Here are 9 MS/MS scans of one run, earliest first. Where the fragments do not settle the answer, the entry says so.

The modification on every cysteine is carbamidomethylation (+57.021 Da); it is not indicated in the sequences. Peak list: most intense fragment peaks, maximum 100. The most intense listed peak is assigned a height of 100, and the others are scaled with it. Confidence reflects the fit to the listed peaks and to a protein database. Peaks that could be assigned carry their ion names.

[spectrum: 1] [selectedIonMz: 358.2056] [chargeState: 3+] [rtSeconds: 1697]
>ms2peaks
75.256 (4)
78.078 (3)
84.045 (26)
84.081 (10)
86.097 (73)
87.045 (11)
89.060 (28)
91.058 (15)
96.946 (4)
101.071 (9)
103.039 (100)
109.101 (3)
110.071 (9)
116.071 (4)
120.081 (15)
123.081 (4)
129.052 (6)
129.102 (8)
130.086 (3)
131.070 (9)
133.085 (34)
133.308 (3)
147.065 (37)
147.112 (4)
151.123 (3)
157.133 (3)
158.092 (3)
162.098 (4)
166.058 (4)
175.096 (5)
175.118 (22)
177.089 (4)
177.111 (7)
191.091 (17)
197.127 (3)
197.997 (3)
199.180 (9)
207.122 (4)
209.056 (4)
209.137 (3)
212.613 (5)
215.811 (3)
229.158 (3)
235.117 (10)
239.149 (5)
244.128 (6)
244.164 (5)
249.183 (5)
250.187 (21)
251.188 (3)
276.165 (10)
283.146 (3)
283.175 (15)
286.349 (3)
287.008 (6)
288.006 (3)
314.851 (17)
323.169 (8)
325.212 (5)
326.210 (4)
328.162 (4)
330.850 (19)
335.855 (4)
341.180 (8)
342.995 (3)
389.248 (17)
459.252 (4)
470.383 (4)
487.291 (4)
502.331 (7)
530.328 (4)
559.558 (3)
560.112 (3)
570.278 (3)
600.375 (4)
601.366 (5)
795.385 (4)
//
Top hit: not identified

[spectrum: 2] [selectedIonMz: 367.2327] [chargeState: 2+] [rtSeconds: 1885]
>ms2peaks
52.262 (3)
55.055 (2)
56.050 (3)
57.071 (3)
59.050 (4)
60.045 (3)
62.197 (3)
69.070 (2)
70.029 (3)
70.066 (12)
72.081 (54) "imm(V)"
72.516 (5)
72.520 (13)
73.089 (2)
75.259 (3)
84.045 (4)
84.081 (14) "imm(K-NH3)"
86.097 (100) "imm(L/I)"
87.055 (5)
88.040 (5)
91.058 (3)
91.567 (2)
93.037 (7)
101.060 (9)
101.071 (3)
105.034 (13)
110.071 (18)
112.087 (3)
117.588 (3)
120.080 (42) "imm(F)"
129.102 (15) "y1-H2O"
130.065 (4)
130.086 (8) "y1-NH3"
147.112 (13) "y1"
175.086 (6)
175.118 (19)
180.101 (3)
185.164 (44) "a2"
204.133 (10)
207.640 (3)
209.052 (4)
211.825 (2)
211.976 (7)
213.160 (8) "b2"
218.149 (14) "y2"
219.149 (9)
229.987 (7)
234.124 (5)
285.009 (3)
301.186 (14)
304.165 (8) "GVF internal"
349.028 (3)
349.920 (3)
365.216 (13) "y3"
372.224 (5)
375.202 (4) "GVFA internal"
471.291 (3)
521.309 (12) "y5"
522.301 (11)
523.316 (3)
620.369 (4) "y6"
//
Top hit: LVGVFAK (70%); alternatively something unlisted (30%)

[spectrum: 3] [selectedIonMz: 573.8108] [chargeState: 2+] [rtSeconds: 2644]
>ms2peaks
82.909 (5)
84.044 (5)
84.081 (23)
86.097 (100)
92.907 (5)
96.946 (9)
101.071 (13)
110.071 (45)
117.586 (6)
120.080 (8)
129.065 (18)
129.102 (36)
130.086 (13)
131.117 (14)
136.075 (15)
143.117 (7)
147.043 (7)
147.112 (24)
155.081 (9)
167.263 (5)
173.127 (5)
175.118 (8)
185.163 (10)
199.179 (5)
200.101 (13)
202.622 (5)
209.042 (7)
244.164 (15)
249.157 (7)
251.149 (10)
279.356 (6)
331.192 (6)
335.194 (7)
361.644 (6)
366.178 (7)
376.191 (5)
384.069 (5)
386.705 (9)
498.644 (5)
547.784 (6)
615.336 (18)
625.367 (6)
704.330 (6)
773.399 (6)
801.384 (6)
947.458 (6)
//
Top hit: no confident match

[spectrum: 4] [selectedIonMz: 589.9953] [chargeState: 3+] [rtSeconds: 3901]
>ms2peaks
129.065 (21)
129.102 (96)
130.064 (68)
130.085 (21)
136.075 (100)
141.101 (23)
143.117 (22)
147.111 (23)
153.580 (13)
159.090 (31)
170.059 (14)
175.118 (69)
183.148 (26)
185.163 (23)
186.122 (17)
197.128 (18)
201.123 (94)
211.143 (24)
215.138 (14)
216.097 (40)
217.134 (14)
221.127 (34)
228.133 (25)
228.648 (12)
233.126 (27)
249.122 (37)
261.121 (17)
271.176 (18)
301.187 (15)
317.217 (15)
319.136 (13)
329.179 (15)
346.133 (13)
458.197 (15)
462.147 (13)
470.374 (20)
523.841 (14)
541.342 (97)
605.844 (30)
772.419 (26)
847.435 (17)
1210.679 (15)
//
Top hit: not identified

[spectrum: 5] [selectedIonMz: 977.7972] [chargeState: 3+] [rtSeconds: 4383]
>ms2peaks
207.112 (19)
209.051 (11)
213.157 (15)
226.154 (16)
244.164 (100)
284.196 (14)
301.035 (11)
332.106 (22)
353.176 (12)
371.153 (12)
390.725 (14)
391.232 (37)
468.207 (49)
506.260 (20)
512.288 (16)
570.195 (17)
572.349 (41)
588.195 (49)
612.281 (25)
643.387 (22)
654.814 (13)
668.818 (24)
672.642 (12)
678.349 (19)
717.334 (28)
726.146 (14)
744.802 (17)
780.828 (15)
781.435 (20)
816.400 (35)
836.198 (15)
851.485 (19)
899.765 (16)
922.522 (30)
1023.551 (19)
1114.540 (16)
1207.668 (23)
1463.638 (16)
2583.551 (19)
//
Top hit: unassigned

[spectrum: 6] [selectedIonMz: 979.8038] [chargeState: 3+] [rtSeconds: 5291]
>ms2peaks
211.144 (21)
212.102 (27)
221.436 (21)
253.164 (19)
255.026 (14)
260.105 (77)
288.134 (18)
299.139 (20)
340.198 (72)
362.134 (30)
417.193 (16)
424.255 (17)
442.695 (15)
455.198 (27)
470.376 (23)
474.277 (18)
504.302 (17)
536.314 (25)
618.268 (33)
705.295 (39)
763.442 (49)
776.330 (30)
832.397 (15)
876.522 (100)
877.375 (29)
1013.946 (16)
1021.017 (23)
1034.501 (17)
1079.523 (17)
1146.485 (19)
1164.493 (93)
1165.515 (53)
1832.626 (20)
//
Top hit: none found

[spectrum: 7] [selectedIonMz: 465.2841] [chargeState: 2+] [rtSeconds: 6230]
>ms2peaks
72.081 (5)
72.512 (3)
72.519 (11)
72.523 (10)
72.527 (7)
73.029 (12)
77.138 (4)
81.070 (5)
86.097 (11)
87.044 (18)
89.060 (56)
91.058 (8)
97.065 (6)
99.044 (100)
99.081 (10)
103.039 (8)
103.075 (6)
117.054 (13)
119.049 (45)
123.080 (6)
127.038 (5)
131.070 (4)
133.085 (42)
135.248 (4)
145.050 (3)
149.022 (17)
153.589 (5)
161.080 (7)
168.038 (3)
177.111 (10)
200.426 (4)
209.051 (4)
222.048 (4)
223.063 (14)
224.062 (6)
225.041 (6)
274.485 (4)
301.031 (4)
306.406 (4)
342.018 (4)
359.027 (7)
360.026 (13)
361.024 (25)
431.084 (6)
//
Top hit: not identified

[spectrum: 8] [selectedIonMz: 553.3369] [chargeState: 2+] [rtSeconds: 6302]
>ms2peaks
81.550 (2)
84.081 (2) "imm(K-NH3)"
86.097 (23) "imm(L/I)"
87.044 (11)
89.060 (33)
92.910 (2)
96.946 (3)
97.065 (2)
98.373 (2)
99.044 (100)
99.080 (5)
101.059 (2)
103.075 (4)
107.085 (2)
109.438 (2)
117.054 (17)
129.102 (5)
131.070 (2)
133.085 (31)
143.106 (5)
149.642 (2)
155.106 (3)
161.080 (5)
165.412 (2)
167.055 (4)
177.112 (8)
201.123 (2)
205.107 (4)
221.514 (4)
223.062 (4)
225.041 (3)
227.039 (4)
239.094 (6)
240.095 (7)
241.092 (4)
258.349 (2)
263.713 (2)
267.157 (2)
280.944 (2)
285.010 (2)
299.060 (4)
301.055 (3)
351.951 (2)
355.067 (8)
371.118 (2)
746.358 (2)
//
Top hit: KQTYLLLAR (50%); alternatively something unlisted (50%)

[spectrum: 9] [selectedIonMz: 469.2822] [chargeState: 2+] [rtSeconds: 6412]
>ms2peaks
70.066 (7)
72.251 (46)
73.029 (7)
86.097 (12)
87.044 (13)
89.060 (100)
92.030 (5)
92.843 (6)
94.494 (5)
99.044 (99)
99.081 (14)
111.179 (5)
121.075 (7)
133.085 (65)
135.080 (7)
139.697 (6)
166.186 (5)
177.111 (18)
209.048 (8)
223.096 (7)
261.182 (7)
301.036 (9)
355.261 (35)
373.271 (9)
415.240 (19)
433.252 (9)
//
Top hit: no peptide assigned

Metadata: The analysed material came from Nitrospira moscoviensis. Sample details: run type: fraction series; strain: M-1; genome: NZ_CP011801.1; material: cells; medium: NOB mineral salts medium with nitrite; setting: membrane bioreactor, steady state; extract: soluble protein fraction, high pH reversed-phase fractionated; fraction: high pH fraction 6. Proteolysis: trypsin. Source instrument: Q Exactive.